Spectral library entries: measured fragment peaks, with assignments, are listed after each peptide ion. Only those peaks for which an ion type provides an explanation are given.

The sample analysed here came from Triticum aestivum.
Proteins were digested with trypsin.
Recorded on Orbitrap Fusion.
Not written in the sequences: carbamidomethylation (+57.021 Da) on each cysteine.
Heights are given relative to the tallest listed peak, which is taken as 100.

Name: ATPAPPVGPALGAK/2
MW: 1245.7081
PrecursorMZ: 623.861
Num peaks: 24
129.102 13 y(1)-H2O+
130.086 1 y(1)-NH3+
141.102 7 int. PA-CO
145.097 1 a(2)+
147.112 5 y(1)+
155.081 1 b(2)-H2O+
169.097 12 int. PA
169.133 1 int. PV-CO
173.091 3 b(2)+
197.128 1 int. PV
200.139 4 y(2)-H2O+
201.123 2 y(2)-NH3+
242.149 3 a(3)+
252.133 5 b(3)-H2O+
257.160 3 y(3)-H2O+
258.144 6 y(3)-NH3+
270.144 4 b(3)+
341.181 8 b(4)+
405.246 10 y(9)++
453.773 100 y(10)++
613.366 4 y(7)+
712.434 2 y(8)+
809.486 13 y(9)+
906.539 31 y(10)+
How sure: confident, 99%